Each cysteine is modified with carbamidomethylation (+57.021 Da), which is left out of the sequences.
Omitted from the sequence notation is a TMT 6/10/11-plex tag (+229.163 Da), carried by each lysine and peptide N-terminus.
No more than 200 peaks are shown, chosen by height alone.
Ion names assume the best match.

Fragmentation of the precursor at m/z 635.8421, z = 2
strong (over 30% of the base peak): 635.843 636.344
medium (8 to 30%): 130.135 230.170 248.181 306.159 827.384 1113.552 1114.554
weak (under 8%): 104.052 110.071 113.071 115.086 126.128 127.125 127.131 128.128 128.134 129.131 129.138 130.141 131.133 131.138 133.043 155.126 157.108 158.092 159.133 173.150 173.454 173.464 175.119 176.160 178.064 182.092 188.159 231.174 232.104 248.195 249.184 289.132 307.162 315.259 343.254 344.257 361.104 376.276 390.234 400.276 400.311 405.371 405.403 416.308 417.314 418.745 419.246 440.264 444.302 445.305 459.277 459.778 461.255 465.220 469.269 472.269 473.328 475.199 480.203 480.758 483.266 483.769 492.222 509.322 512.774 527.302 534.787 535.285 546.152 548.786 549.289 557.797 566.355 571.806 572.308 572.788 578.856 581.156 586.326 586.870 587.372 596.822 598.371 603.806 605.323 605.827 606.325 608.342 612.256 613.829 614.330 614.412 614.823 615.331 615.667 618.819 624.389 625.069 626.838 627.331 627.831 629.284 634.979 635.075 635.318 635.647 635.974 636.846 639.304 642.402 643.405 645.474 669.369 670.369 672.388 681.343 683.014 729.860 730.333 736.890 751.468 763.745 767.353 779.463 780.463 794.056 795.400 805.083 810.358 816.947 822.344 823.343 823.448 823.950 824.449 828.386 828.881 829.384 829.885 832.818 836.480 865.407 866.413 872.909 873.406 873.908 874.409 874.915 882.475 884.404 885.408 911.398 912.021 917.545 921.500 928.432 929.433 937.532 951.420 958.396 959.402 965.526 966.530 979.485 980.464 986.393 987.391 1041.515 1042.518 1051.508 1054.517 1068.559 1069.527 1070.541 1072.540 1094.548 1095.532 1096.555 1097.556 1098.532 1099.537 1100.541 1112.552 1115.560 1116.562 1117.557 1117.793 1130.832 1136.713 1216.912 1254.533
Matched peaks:
y1 +R 175.12
y2 +M 306.16
y4 +GE 492.22
y5 +H 629.28
y6 +T 730.33
y7 +P 827.38
y8 +T 928.43
b1 +L 343.25
b2 +T 444.30
b4 +PT 642.40
b5 +H 779.46
b5++ 390.23
b6 +G 836.48
b6++ 418.75
b7 +E 965.53
b7++ 483.27
b8++ +M 548.79
y1-H2O 157.11
y1-NH3 158.09
y2-NH3 289.13
y4-NH3 475.20
y5-NH3 612.26
y7-NH3 810.36
y8-NH3 911.40
b4-H2O 624.39
a1 315.26
a2 416.31
a4 614.41
a5 751.47
a7 937.53
prec-H2O++ 626.84
prec-NH3++ 627.33
prec++ 635.84
immonium M 104.05
immonium H 110.07
tag ion 230.17
tag reporter 126.13
tag reporter 127.13
tag reporter 127.13
tag reporter 128.13
tag reporter 128.13
tag reporter 129.13
tag reporter 129.14
tag reporter 130.14
tag reporter 130.14
tag reporter 131.13
tag reporter 131.14
tag ion M+1 231.17
y2 M+1 307.16
b1 M+1 344.26
a2 M+1 417.31
b6++ M+1 419.25
b2 M+1 445.31
b7++ M+1 483.77
b8++ M+1 549.29
prec-NH3++ M+1 627.83
prec++ M+1 636.34
prec++ M+2 636.85
b4 M+1 643.41
b5 M+1 780.46
y7 M+1 828.39
y7 M+2 829.38
y8 M+1 929.43
b7 M+1 966.53
Likeliest peptide: LTPTHGEMR (confidence 99%)
Modified residues: only the fixed ones; Molecular formula: C51[13C]4H92N15[15N]O16S; Precursor mass error: -0.5 ppm; Source protein: ATP-binding cassette sub-family F member 1 (ABCF1, Q8NE71); Organism: Homo sapiens; Order not fixed by the main ion series: none

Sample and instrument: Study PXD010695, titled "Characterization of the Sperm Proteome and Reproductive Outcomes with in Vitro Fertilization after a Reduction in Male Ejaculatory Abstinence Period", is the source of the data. This sample is of Homo sapiens origin. The sample: material: sperm from semen; clinical group: normal. Digestion enzyme: trypsin. MS2 spectra: HCD, acquired on Orbitrap Fusion.